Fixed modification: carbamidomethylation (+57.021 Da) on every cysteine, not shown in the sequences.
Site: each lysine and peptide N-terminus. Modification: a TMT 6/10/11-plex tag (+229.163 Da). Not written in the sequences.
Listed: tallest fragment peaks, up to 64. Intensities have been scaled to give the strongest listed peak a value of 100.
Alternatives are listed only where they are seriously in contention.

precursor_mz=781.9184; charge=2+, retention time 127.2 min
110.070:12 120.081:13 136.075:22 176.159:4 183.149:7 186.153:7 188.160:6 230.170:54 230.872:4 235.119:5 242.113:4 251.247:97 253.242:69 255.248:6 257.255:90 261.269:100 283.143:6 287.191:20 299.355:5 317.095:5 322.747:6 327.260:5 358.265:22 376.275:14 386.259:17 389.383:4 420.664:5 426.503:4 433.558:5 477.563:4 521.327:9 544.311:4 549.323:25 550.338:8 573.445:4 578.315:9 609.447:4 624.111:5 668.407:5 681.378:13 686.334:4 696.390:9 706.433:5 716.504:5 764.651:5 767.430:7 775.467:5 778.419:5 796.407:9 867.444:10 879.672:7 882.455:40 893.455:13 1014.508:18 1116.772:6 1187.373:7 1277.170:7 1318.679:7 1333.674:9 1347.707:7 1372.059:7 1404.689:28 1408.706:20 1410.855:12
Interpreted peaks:
- intact tag, 230.170
- b6, 882.455
- b3, 549.323
- a2, 358.265
- immonium Y, 136.075
- b1, 287.191
- y7, 1014.508
- b2, 386.259
- y1, 376.275
- y4, 681.378
- immonium F, 120.081
- y6, 867.444
- a3, 521.327
- y5, 796.407
- b4, 696.390
- y3, 550.338
- b5, 767.430
Likeliest peptide: GVYFADMSSK
Chance of being right: 0.99
Runners-up: none in contention
PTMs: only the fixed ones
Theoretical neutral mass: 1561.8216 Da
Precursor error: +0.4 ppm
Share of listed intensity explained: 32%
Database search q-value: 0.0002
Organism: Mytilus galloprovincialis
Observed mass: 1561.822 Da
Order not shown by the fragments: none

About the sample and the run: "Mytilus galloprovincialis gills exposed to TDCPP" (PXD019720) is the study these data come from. The sample was taken from Mytilus galloprovincialis. The sample: run type: fraction series; material: gills; mixed conditions: control, solvent control (acetone) and TDCPP 10 µg/L at 7 and 28 days; extract: high pH reversed-phase peptide fraction; fraction: fraction 6. Proteolysis: trypsin. Data acquired on LTQ Orbitrap Elite.